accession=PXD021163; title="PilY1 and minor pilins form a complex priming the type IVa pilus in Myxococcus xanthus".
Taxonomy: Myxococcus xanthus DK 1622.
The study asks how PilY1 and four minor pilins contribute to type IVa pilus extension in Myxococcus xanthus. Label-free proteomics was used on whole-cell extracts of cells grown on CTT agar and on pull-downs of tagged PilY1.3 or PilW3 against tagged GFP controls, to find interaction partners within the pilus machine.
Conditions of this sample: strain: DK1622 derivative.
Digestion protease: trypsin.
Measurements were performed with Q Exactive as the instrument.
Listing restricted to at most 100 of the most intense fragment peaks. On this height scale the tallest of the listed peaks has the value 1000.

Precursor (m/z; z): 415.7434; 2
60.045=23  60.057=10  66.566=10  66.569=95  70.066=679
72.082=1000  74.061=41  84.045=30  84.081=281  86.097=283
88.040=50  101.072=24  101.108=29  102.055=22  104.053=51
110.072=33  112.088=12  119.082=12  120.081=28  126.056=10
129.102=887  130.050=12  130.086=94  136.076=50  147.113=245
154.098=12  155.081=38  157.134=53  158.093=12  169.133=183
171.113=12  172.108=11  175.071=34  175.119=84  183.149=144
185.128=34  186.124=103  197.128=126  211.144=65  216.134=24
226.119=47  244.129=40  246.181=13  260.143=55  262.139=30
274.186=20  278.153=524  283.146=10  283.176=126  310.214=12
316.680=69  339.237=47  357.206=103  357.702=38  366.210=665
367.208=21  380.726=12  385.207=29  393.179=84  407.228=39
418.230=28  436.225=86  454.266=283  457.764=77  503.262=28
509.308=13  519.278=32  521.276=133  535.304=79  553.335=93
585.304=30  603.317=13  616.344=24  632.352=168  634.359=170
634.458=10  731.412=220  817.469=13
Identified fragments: 70.066 imm. P, 72.082 imm. V, 84.081 imm. K-NH3, 86.097 imm. L/I, 88.040 imm. D, 101.108 imm. K, 104.053 imm. M, 129.102 y1-H2O+, 130.086 y1-NH3+, 147.113 y1+, 169.133 a2+, 197.128 b2+, 211.144 b4-NH3++, 216.134 int KD-CO, 244.129 int KD, 260.143 y2-H2O+, 278.153 y2+, 310.214 b3+, 339.237 int PLK, 357.206 y6-H2O++, 366.210 y6++, 393.179 y3+, 407.228 prec-NH3++, 454.266 int PLKD, 503.262 y4-H2O+, 521.276 y4+, 553.335 b5+, 585.304 int PLKDM, 616.344 y5-H2O+, 634.359 y5+, 731.412 y6+
Suggested sequence: VPLKDMK
Est. probability: 0.99
Modifications: none; Formula: C37H67N9O10S; Theoretical neutral mass: 829.4732 Da; Mass error: -1.1 ppm; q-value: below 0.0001; Species: Myxococcus xanthus; Measured neutral mass: 829.472 Da; Order not shown by the fragments: none